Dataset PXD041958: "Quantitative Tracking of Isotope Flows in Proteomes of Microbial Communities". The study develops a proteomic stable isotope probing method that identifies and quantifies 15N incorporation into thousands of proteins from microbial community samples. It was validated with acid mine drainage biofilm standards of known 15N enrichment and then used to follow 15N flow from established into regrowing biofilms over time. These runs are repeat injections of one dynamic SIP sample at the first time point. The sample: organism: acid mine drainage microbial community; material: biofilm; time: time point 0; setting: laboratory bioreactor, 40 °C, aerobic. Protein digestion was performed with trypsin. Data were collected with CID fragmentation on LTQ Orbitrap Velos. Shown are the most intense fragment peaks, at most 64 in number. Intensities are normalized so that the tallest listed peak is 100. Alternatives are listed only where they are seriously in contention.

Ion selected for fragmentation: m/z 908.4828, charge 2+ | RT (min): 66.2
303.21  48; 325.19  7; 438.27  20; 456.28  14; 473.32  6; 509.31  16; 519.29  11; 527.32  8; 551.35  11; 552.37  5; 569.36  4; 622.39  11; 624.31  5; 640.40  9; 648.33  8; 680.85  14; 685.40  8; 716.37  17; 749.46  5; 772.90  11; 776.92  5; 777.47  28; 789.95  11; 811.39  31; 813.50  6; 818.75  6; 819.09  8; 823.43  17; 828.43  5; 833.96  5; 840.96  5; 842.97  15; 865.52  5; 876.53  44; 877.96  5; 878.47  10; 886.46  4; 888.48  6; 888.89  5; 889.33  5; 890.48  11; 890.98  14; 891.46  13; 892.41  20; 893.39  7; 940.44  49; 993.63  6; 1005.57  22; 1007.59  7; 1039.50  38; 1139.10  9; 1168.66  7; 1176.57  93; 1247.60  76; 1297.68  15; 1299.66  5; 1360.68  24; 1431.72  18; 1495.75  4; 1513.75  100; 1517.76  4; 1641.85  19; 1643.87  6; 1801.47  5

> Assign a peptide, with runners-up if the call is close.
GITIAIAHVEYQ[Deamidated]TDKR (confident)

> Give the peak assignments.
[(303.21, "y2"), (438.27, "b5-H2O"), (456.28, "b5"), (519.29, "y4"), (551.35, "b6-H2O"), (569.36, "b6"), (622.39, "b7-H2O"), (640.40, "b7"), (648.33, "y5"), (680.85, "y11^2+"), (716.37, "y12^2+"), (749.46, "a8"), (772.90, "y13^2+"), (777.47, "b8"), (811.39, "y6"), (823.43, "y14^2+"), (876.53, "b9"), (940.44, "y7"), (1005.57, "b10"), (1039.50, "y8"), (1176.57, "y9"), (1247.60, "y10"), (1297.68, "b12"), (1360.68, "y11"), (1431.72, "y12"), (1495.75, "b14-H2O"), (1513.75, "b14"), (1641.85, "b15")]

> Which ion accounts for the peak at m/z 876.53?
It is b9 at m/z 876.53: the first 9 residues (GITIAIAHV), charge 1+.